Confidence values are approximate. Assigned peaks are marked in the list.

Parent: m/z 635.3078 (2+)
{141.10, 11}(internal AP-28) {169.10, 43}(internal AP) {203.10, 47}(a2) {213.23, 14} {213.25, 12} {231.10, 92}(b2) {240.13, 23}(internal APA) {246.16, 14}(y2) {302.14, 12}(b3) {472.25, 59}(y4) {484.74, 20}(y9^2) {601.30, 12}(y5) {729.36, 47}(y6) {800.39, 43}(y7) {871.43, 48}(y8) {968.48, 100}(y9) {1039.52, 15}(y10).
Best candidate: TEAPAAQEPEAR, very strong, 99%
Theoretical neutral mass: 1268.5997 Da | Precursor error: +1.1 ppm | Bonds covered: 8 of 11 | Measured neutral mass: 1268.601 Da

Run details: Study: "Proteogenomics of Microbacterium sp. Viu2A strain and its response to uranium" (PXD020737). Source organism: Microbacterium sp. Recorded for this sample: strain: Viu2A. Protease used: trypsin. MS/MS acquired on Q Exactive HF.